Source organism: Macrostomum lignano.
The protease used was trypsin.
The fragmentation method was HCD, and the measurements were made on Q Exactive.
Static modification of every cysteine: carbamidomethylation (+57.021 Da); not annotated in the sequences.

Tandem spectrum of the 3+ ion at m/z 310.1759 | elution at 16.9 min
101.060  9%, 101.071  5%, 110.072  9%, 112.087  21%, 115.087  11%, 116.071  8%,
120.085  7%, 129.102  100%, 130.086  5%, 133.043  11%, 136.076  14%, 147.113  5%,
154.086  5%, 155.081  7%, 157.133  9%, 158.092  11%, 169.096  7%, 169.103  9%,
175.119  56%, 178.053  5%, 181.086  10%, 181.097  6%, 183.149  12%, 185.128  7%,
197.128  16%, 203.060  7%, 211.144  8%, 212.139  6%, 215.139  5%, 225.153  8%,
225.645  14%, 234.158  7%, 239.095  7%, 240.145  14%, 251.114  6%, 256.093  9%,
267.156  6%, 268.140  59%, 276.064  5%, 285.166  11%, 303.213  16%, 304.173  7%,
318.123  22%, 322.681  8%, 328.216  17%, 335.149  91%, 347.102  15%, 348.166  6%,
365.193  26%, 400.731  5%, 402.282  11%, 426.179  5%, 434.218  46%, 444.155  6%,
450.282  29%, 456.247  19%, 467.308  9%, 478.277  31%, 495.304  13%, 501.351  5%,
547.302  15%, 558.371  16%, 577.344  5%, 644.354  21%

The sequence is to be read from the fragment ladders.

The precursor has m/z 310.1759 and charge 3+, which gives a neutral mass of 927.506 Da.

y ions read from the C-terminal end; the starting point is water plus a proton (19.018):
y1 175.119: +156.101 = R
y2 335.149: +160.030 = C(+57.02)
y3 434.218: +99.069 = V
y4 547.302: +113.084 = L/I
y5 644.354: +97.052 = P
From the end of the y ladder to the whole peptide (MH+): 284.16 = possibly Q + R (order not shown)

b ladder, starting at 1.007 for a proton, read from the N-terminus:
b2 285.166: +284.159 = possibly Q + R (order not shown)
b4 495.304: +210.138 = possibly L/I + P (order not shown)
Step from the final b ion to the whole peptide (MH+ - H2O): 415.20 = a stretch that the mass alone does not identify

That gives [284.159]PLVCR; these steps do not settle the rest. L stands for leucine or isoleucine, which have the same mass.

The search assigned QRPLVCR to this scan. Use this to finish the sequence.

The gap of 284.159 is QR, calculated 284.160.
Its calculated mass is 927.507 Da, and the precursor gives 927.506.

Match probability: 99%
Marked peaks: 101.071: a1; 112.087: R-NH3 immonium; 133.043: C(cam) immonium; 158.092: y1-NH3; 175.119: y1; 183.149: internal PL-CO; 211.144: internal PL; 267.156: b2-H2O; 268.140: b2-NH3; 285.166: b2; 304.173: parent-H2O+++; 318.123: y2-NH3; 322.681: y5++; 335.149: y2; 365.193: b3-NH3; 400.731: y6++; 434.218: y3; 467.308: a4; 478.277: b4-NH3; 495.304: b4; 547.302: y4; 577.344: b5-NH3; 644.354: y5